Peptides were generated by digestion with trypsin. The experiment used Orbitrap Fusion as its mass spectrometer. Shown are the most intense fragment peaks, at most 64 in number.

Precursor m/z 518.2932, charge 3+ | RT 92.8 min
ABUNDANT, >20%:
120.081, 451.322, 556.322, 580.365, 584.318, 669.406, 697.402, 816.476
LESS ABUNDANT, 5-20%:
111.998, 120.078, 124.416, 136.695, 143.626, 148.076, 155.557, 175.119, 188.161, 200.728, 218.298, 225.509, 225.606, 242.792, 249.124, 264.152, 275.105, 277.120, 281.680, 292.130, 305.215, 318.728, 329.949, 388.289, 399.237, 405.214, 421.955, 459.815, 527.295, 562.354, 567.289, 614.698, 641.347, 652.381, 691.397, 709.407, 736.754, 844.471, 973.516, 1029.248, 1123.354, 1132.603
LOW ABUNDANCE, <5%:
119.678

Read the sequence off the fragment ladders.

In neutral form, the 3+ precursor at m/z 518.2932 has a mass of 1551.858 Da.

Starting from water plus a proton (19.018), the y series reads from the C-terminus:
y1 451.322: +432.304 = K(+304.21)
y2 580.365: +129.043 = E
y3 709.407: +129.042 = E
MH+ - last y ion: 843.46 = a stretch of undetermined residues

With a proton (1.007) as the starting point, the b ladder from the N-terminus reads:
b? 399.237: +398.230 = a stretch of undetermined residues
b? 527.295: +128.058 = Q
b? 584.318: +57.023 = G
b? 697.402: +113.084 = L/I
b? 844.471: +147.069 = F
b? 973.516: +129.045 = E
Spacing between the final b ion and MH+ minus water: 561.34 = a gap that may be E + K(+304.21) (this step gives no order)

Sequence with mass gaps: <398.230>QGLFEEK[TMTpro]. Each L may be isoleucine.

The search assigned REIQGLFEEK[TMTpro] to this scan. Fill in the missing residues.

398.230: REI, 398.228 by calculation
Peptide mass: 1551.858 Da (calculated).

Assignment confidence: confident, 99%
Explained peaks: 584.318 (b5) | 669.406 (a6) | 120.081 (immonium F) | 451.322 (y1) | 697.402 (b6) | 580.365 (y2) | 816.476 (a7) | 556.322 (a5) | 709.407 (y3) | 305.215 (cleaved tag) | 281.680 (y2-H2O^2) | 249.124 (int FE-CO) | 562.354 (y2-H2O) | 844.471 (b7) | 691.397 (y3-H2O) | 277.120 (int FE) | 973.516 (b8) | 527.295 (b4) | 264.152 (b4^2) | 567.289 (b5-NH3) | 399.237 (b3)